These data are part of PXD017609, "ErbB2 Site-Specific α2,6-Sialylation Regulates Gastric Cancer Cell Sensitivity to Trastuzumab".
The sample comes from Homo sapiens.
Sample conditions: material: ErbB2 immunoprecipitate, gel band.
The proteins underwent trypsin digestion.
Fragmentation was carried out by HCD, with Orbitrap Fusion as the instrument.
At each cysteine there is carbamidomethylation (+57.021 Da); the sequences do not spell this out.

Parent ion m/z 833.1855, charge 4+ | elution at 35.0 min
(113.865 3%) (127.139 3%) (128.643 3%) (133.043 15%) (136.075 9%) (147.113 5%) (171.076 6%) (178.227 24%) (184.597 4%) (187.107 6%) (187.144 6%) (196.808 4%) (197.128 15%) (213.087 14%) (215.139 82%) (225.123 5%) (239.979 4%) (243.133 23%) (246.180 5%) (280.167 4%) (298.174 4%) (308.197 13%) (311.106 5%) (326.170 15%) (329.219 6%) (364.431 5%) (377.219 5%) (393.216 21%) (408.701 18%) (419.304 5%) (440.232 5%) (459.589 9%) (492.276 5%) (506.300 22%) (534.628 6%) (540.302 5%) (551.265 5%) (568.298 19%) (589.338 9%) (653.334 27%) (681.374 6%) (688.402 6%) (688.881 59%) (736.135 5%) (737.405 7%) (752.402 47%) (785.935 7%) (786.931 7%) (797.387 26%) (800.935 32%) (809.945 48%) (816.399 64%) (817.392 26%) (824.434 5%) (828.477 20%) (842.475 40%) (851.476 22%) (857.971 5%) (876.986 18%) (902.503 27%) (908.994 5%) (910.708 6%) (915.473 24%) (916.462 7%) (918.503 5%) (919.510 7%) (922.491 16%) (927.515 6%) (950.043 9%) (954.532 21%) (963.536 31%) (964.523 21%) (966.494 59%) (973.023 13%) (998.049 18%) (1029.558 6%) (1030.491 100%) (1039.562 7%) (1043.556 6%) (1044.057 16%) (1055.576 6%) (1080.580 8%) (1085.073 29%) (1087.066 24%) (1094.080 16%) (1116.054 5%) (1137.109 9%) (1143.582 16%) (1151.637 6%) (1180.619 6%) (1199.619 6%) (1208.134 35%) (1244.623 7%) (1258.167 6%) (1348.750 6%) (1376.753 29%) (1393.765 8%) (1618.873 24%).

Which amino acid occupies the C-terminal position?
Lysine, symbol K.

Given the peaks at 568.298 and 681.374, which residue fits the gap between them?
A residue mass of 113.084, that of leucine or isoleucine (L/I), matches the observed gap of 113.076.

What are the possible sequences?
EIPDLLEKGERLPQPPICTIDVYM[+15.9949]IM[+15.9949]VK (firm, 99%)

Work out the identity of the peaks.
147.113 [y_1], 246.180 [y_2], 393.216 [y_3], 506.300 [y_4], 653.334 [y_5], 816.399 [y_6], 408.701 [y_6 2+], 915.473 [y_7], 1030.491 [y_8], 1143.582 [y_9], 1244.623 [y_10], 243.133 [b_2], 568.298 [b_5], 681.374 [b_6], 1393.765 [b_12], 1618.873 [b_14], 809.945 [b_14 2+], 540.302 [b_14 3+], 963.536 [b_17 2+], 1043.556 [b_18 2+], 1094.080 [b_19 2+], 1208.134 [b_21 2+], 329.219 [y_3-CH4SO], 589.338 [y_5-CH4SO], 752.402 [y_6-CH4SO], 966.494 [y_8-CH4SO], 1180.619 [y_10-CH4SO], 225.123 [b_2-H2O], 1376.753 [b_12-NH3], 688.881 [b_12-NH3 2+], 737.405 [b_13-NH3 2+], 800.935 [b_14-H2O 2+], 954.532 [b_17-H2O 2+], 1085.073 [b_19-H2O 2+], 1199.619 [b_21-NH3 2+], 215.139 [a_2], 213.087 [PD internal], 308.197 [PPI internal], 311.106 [YM[+15.9949] internal], 326.170 [IPD internal], 133.043 [immonium C(cam)], 136.075 [immonium Y]

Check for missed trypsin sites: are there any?
Yes; the enzyme missed 2, after K8 and R11.

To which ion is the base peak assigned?
m/z 1030.491 represents y_8, namely the last 8 residues (DVYMIMVK), charge 1+.

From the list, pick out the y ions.
y1, y2, y3, y4, y5, y6, y7, y8, y9 and y10.